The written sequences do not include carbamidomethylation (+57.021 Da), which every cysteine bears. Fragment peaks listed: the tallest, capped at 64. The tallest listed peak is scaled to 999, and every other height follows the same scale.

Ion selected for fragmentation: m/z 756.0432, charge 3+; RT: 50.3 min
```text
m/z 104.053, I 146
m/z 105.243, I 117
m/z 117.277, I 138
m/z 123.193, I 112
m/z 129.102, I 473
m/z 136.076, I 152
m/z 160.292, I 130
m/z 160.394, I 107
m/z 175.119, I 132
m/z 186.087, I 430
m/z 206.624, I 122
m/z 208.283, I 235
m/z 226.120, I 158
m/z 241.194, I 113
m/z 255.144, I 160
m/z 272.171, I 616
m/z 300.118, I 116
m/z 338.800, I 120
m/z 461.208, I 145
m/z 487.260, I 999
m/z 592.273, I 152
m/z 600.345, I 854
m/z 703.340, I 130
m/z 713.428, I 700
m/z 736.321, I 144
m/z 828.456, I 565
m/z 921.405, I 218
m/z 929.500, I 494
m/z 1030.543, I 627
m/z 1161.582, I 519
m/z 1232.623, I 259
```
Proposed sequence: ANKYDGSGQIAMTTN(deam)LLSQPR
Confidence: secure, 99%
Competing matches: none
Chemical formula: C95H156N28O34S
Monoisotopic mass: 2265.1059 Da
Bonds covered: 14 of 20
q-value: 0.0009
From protein: Low-density lipoprotein receptor-related protein 2 (LRP2, P98164)
Position in protein: 2618-2638
Neutral mass: 2265.108 Da
Fragment annotation:
  487.260 y(4)
  600.345 y(5)
  713.428 y(6)
  1030.543 y(9)
  272.171 y(2)
  828.456 y(7)
  1161.582 y(10)
  929.500 y(8)
  186.087 b(2)
  1232.623 y(11)
  921.405 b(9)
  255.144 y(2)-17
  226.120 int. QP
  136.076 imm. Y
  592.273 b(5)
  104.053 imm. M
  461.208 b(9)^2+
  736.321 b(7)
  175.119 y(1)

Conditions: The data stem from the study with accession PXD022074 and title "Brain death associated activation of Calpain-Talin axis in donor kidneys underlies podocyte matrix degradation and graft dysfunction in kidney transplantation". Sample organism: Homo sapiens. Sample details: run type: fraction series; material: kidney cortex biopsy, pooled; fraction: gel slice 03. Digestion of the proteins employed trypsin. Measurements were performed with Q Exactive HF as the instrument.